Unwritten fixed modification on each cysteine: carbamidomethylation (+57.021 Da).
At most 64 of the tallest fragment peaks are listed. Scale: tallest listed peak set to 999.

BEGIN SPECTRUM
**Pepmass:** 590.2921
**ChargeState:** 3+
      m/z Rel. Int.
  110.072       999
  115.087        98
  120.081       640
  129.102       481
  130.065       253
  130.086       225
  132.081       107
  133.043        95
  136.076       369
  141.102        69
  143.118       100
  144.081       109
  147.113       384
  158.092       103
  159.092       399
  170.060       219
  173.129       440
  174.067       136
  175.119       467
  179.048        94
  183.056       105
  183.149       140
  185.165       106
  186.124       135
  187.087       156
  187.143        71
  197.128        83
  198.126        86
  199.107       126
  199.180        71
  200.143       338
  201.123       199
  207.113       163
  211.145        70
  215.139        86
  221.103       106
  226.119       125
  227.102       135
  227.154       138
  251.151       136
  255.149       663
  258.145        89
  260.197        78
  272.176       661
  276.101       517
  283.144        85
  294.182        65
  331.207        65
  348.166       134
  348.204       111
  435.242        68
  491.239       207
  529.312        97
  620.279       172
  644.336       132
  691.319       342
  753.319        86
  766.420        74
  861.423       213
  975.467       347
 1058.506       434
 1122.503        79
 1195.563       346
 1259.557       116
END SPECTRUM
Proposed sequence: WLPLHM(ox)NGLAECGVR, probability 0.99
Mods: oxidation on M6 | Molecular formula: C77H121N23O21S2 | Theoretical neutral mass: 1767.8549 Da | Mass error: -0.2 ppm | Share of listed intensity explained: 38% | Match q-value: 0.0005 | Observed mass: 1767.854 Da
Peak identities:
  110.07 imm. H
  133.04 imm. C(cam)
  158.09 y_1-NH3+
  159.09 imm. W
  175.12 y_1+
  272.18 a_2+
  331.21 y_3+
  348.20 internal-PLH
  491.24 y_4+
  620.28 y_5+
  691.32 y_6+
  861.42 y_8+
  975.47 y_9+
  1058.51 y_10-CH4SO+
  1122.50 y_10+
  1195.56 y_11-CH4SO+
  1259.56 y_11+

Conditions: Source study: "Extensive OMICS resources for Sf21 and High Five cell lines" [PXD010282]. The study's record names Spodoptera frugiperda and Trichoplusia ni. Recorded for this sample: strain: Sf21; material: cells; extract: tryptic peptides, high pH reversed-phase prefractionated; method: MaxQuant Andromeda peak list, HCD FTMS. Protein cleavage by trypsin. Charge deconvolution was applied to those fragments whose charge was readable.